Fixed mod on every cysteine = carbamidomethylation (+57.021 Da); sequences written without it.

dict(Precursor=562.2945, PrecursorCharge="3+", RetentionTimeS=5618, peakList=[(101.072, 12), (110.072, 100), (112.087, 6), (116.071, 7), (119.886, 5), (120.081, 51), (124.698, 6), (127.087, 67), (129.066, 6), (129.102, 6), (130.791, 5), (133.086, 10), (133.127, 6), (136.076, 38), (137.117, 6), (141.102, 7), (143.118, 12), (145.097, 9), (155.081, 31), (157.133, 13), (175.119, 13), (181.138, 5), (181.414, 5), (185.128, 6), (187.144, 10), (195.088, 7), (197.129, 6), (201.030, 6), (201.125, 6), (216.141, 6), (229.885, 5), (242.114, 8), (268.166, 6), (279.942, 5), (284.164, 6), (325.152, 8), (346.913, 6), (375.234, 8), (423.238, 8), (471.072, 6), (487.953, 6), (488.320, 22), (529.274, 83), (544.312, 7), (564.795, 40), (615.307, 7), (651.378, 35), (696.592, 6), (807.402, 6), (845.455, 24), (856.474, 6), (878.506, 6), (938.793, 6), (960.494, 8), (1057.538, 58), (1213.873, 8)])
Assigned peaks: 175.119 -> y(1); 375.234 -> y(3); 488.320 -> y(4); 651.378 -> y(5); 845.455 -> y(7); 423.238 -> y(7)²⁺; 960.494 -> y(8); 1057.538 -> y(9); 529.274 -> y(9)²⁺; 564.795 -> y(10)²⁺; 615.307 -> y(11)²⁺; 155.081 -> b(2); 242.114 -> b(3); 325.152 -> b(4)-H2O; 127.087 -> a(2); 195.088 -> int. GH; 201.125 -> int. LS; 110.072 -> immonium H; 112.087 -> immonium R-NH3; 136.076 -> immonium Y
Best match: GPSTLTAPN[Deamidated]GHYILSR, 0.99
Precursor mass error: +2.2 ppm
Bond coverage: 11 of 15
Source protein: Insulin receptor substrate 1 (IRS1, P35568)
Location: 472-487
Precursor neutral mass: 1683.862 Da
Residues whose order the peaks leave open: G1-P2, T4-L5, G10-H11, L14-S15

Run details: Sample origin: Homo sapiens. Recorded for this sample: material: cultured cells; method: SILAC triplex (light, medium, heavy), Q Exactive HCD DDA; mixed cell types: embryonic stem cells, embryonic stem cell-derived MSC, bone marrow-derived MSC; extract: cytosolic protein fraction; fraction: 9. Protease used: trypsin. Dissociation method: HCD.